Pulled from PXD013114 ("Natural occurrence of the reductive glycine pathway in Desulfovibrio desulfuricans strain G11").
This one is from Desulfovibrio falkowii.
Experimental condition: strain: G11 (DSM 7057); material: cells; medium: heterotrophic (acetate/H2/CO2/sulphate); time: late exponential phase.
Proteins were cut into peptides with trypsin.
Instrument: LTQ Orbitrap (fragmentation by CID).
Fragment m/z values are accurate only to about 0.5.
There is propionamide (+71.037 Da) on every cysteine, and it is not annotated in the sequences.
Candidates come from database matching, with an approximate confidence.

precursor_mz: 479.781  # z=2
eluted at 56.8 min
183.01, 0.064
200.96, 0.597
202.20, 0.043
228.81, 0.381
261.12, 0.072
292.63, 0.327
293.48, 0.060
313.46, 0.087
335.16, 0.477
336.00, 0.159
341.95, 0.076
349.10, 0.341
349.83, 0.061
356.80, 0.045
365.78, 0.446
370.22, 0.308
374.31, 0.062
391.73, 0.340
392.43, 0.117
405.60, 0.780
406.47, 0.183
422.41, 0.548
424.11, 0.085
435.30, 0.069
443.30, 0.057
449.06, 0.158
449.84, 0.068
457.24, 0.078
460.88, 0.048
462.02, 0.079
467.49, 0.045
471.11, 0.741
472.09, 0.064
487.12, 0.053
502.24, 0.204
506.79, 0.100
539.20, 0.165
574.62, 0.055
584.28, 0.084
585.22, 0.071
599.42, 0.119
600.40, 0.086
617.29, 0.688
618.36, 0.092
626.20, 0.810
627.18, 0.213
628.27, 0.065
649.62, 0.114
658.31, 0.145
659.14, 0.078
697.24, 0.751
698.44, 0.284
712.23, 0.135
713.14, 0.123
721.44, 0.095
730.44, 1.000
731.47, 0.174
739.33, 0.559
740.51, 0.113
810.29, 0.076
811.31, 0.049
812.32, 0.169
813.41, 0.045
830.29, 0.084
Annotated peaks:
* 730.44 = y6
* 471.11 = p-H2O²⁺
* 617.29 = y5
* 200.96 = a2
* 422.41 = y7²⁺
* 365.78 = y6²⁺
* 228.81 = b2
* 502.24 = y4
* 731.47 = y6 M+1
* 812.32 = b7
* 618.36 = y5 M+1
* 457.24 = b4
* 341.95 = b3
* 261.12 = y2
* 374.31 = y3
* 813.41 = b7 M+1
Candidates:
1) DLLDKLNK [very strong, 99%]
Modifications: none
Theoretical neutral mass: 957.5495 Da
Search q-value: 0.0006
From protein: Basic amino acid ABC transporter substrate-binding protein (Defa_19490, A0ABQ0EA18)
Taxon: Desulfovibrio falkowii
Observed mass: 957.547 Da